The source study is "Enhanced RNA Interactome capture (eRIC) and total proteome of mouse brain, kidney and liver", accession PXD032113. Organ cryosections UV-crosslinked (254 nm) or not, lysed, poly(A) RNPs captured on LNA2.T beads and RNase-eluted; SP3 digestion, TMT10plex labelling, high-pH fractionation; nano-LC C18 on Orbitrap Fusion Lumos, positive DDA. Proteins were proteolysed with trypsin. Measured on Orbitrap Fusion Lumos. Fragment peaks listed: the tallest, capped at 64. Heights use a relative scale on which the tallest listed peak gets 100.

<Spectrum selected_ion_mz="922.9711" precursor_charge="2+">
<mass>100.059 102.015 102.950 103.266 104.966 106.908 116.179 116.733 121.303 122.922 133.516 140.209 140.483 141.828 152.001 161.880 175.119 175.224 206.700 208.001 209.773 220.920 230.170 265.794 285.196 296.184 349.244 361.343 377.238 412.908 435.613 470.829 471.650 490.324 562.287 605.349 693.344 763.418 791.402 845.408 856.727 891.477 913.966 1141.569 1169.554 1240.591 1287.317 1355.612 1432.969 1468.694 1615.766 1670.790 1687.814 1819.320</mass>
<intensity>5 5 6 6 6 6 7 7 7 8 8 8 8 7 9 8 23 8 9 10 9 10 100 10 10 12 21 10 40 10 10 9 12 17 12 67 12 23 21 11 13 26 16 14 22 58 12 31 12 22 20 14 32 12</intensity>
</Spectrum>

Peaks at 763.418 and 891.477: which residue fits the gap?
With a residue mass of 128.059, glutamine (Q) matches the gap of 128.059.

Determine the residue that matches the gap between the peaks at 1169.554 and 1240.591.
Between the peaks lies a gap of 71.037, matching alanine (A), for which the residue mass is 71.037.

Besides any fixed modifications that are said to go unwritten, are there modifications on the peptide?
Yes. To report: a TMT 6/10/11-plex tag on the N-terminus.

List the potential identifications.
(+229.16)-FLDASQYSAAGGSSVR
Estimated confidence: very strong

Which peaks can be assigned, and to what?
ion	m/z
y1+	175.119
tag ion	230.170
a1+	349.244
b1+	377.238
b2+	490.324
y6+	562.287
b3+	605.349
b5+	763.418
y9+	791.402
b6+	891.477
parent-H2O++	913.966
b8+	1141.569
y12+	1169.554
y13+	1240.591
y14+	1355.612
y15+	1468.694

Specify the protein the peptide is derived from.
Exocyst complex component 4 (Exoc4, O35382), residues 242 to 257.

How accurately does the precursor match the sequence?
Against the calculated m/z of 922.9706, the error is +0.5 ppm.

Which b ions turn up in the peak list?
b1, b2, b3, b5, b6 and b8.